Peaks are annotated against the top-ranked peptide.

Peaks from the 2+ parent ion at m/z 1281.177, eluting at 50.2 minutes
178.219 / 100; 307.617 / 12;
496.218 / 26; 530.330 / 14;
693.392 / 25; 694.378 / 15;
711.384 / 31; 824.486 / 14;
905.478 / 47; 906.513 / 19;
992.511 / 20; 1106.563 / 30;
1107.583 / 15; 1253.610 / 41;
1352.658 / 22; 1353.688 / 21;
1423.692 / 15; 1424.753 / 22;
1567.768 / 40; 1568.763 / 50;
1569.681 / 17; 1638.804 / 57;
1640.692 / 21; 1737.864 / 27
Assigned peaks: y5 at 530.33; y6 +Y at 693.39; y8 +PD at 905.48; y9 +S at 992.51; y10 +N at 1106.56; y11 +F at 1253.61; y12 +V at 1352.66; y15 +GSA at 1567.77; y16 +A at 1638.80; y17 +V at 1737.86; b8 at 711.38; b10-NH3 at 906.51; y15 isotope at 1568.76
Sequence: VVQAGANALVAGSAVFNSPDYAQAIK
Chance of being right: 90%
Formula: C114H181N31O36 | Bonds covered: 11 of 25 | Protein match: Uncharacterized protein (I4F81_005787, A0ACC3BZE2) | Protein positions: 238-263 | Order taken from the database: V1-A8, G12-A14, P19-D20, A22-K26

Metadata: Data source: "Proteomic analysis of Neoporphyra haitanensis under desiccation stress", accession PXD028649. Derived from Pyropia haitanensis. Recorded for this sample: material: thalli; treatment: desiccation to 5% relative water content. For digestion, trypsin was used. The fragmentation method was HCD, and the measurements were made on Orbitrap Fusion Lumos.